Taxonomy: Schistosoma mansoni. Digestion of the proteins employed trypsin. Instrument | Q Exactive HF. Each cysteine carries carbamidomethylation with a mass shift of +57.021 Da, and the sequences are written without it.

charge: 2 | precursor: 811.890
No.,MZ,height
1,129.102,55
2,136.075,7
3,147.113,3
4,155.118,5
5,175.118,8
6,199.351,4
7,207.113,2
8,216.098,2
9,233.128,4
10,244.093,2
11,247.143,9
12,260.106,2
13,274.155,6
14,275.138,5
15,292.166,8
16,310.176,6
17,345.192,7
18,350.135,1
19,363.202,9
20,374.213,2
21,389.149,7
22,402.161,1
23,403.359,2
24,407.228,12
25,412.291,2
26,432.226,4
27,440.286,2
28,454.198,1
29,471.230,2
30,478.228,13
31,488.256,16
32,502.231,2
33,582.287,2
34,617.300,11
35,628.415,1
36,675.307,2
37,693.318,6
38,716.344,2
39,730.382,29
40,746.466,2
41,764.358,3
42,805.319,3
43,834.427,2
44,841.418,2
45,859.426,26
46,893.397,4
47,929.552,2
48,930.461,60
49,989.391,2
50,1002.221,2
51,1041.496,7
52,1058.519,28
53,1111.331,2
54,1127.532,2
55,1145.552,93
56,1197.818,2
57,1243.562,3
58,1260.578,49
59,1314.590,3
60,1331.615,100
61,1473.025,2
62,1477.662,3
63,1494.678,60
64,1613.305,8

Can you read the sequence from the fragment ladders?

The precursor's neutral mass is 1621.765 Da, given m/z 811.890 and charge 2+.

We read the y series from the C-terminus, starting from water plus a proton (19.018):
y1 175.118: +156.100 = R
y3 374.213: +199.095 = a gap consistent with A + Q
y4 488.256: +114.043 = N
y5 617.300: +129.044 = E
y6 730.382: +113.082 = L/I
y7 859.426: +129.044 = E
y8 930.461: +71.035 = A
y9 1058.519: +128.058 = Q
y10 1145.552: +87.033 = S
y11 1260.578: +115.026 = D
y12 1331.615: +71.037 = A
y13 1494.678: +163.063 = Y
Last y -> MH+ (whole peptide): 128.09 = K

b ladder, read from the N-terminal end, beginning with a proton (1.007):
b2 292.166: +291.159 = a gap consistent with K + Y
b3 363.202: +71.036 = A
b4 478.228: +115.026 = D
b6 693.318: +215.090 = a gap consistent with N + T, or Q + S
b7 764.358: +71.040 = A
b8 893.397: +129.039 = E

Result: KYADSQAELEN[gap 199.095]R, incomplete where a mass is shown. L stands for leucine or isoleucine, which have the same mass.

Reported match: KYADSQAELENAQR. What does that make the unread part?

199.095: AQ, 199.096 by calculation
Total: 1621.770 Da calculated, 1621.765 Da from the precursor.

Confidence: firm
Annotated peaks:
m/z 136.075: imm Y
m/z 175.118: y1
m/z 216.098: int SQ
m/z 244.093: int EN
m/z 274.155: b2-H2O
m/z 275.138: b2-NH3
m/z 292.166: b2
m/z 345.192: b3-H2O
m/z 350.135: int YAD
m/z 363.202: b3
m/z 374.213: y3
m/z 402.161: int ADSQ
m/z 471.230: y4-NH3
m/z 478.228: b4
m/z 488.256: y4
m/z 617.300: y5
m/z 675.307: b6-H2O
m/z 693.318: b6
m/z 730.382: y6
m/z 764.358: b7
m/z 841.418: y7-H2O
m/z 859.426: y7
m/z 893.397: b8
m/z 930.461: y8
m/z 1041.496: y9-NH3
m/z 1058.519: y9
m/z 1127.532: y10-H2O
m/z 1145.552: y10
m/z 1243.562: y11-NH3
m/z 1260.578: y11
m/z 1314.590: y12-NH3
m/z 1331.615: y12
m/z 1477.662: y13-NH3
m/z 1494.678: y13